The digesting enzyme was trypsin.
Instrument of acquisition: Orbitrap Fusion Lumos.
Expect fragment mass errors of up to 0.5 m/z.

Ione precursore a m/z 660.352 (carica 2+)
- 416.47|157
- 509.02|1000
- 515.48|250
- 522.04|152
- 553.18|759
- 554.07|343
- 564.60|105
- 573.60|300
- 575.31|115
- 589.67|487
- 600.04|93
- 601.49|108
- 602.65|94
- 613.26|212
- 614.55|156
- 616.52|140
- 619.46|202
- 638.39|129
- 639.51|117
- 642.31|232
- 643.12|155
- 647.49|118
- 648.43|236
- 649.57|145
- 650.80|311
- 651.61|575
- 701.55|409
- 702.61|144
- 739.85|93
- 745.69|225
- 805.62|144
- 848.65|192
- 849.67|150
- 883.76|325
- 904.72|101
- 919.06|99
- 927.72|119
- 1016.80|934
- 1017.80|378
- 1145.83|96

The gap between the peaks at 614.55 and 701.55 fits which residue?
Here the gap is 87.00, a match for serine (S) with its residue mass of 87.03.

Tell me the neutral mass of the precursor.
That works out to 1318.689 Da: (m/z − 1.00728) × 2.

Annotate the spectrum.
y9^2 509.02
y9 1016.80
precursor-H2O^2 651.61
y6 701.55
y9+i 1017.80
y10^2 573.60
y4 515.48
b6 619.46
y7 848.65
y3 416.47
y5 614.55
y6+i 702.61
b8 805.62
b6-H2O 601.49
b9 904.72
y10 or b11 1145.83

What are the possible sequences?
SSEPAFSVVIQR - 99%

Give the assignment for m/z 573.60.
Ion: y10^2. m/z: 573.60. Corresponds to the last 10 residues (EPAFSVVIQR), charge 2+.

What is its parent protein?
Sugar phosphate transporter domain-containing protein (SELMODRAFT_156336, D8SL62), residues 194 to 205; it is shared, with other genes numbering 1.

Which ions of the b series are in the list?
b6, b8 and b9.

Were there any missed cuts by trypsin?
No site was missed.